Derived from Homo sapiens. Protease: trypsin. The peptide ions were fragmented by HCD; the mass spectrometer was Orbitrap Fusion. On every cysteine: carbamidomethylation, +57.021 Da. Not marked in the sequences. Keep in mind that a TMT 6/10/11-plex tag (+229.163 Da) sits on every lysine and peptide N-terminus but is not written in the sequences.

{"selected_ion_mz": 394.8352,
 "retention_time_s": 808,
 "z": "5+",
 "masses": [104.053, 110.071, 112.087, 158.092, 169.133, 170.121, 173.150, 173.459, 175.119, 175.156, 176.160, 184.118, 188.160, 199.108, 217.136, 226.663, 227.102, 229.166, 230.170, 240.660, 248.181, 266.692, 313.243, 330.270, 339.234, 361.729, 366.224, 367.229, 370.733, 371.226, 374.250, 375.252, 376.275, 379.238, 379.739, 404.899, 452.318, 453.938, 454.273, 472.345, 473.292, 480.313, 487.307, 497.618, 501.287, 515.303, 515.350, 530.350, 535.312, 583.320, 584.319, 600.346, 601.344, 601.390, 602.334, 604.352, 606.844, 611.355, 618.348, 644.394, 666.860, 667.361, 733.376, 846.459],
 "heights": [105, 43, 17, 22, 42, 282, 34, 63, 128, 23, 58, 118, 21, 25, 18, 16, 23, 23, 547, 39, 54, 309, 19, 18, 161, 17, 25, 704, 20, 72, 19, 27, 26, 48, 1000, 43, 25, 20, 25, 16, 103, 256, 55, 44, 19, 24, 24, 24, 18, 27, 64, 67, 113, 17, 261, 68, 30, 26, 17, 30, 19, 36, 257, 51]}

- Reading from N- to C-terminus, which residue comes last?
  Arginine, i.e. R.

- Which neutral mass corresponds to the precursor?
  With 1.00728 as the proton mass, (m/z − 1.00728) × 5 = 1969.140 Da.

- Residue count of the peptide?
  Residues: 10.

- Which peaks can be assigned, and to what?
  175.12 y1+
266.69 y2++
379.74 y4++
453.94 y7+++
497.62 y8+++
535.31 y9+++
367.23 b1+
184.12 b1++
480.31 b2+
240.66 b2++
611.36 b3+
606.84 b6++
404.90 b6+++
158.09 y1-NH3+
515.35 y2-NH3+
644.39 y3-NH3+
370.73 y4-H2O++
371.23 y4-NH3++
339.23 a1+
452.32 a2+
199.11 internal-PE-CO
227.10 internal-PE
473.29 internal-KD
487.31 internal-EK
602.33 internal-EKD
618.35 internal-MEK
733.38 internal-MEKD
104.05 imm M
110.07 imm H
112.09 imm R-NH3
230.17 whole tag
454.27 y7+++ isotope

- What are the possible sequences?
  HLMEKDPEKR
Estimated confidence: 99%

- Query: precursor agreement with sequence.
  The computed m/z is 394.8350; the error is therefore +0.4 ppm.

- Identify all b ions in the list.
  b1, b2, b3 and b6.